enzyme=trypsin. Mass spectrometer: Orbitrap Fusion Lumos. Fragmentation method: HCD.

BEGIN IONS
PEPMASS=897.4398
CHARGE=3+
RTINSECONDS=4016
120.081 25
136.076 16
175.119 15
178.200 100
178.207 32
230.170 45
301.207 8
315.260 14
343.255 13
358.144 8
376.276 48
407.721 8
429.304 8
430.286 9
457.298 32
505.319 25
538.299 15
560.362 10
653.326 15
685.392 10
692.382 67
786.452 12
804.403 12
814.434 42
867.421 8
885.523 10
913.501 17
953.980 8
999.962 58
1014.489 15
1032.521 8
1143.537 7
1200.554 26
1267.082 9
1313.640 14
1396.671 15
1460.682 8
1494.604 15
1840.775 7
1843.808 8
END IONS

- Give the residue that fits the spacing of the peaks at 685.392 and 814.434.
  Gap of 129.042 observed, consistent with residue mass 129.043 for glutamate (E).

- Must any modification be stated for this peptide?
  Yes, modified as follows: a TMT 6/10/11-plex tag on the N-terminus, oxidation on M8 and oxidation on M11.

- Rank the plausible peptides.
  [TMT6plex]-AGVPMEVM[Oxidation]GLM[Oxidation]LGEFVDDYTVR
Conf.: very strong
Runners-up: none

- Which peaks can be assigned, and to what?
  y1 = 175.119 | y4 = 538.299 | y5 = 653.326 | y7 = 867.421 | y8 = 1014.489 | y9 = 1143.537 | y10 = 1200.554 | y11 = 1313.640 | y12 = 1460.682 | b1 = 301.207 | b3 = 457.298 | b5 = 685.392 | b6 = 814.434 | b7 = 913.501 | y12-64 = 1396.671 | a3 = 429.304 | PME internal = 358.144 | imm F = 120.081 | imm Y = 136.076 | whole tag = 230.170

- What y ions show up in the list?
  y1, y4, y5, y7, y8, y9, y10, y11 and y12.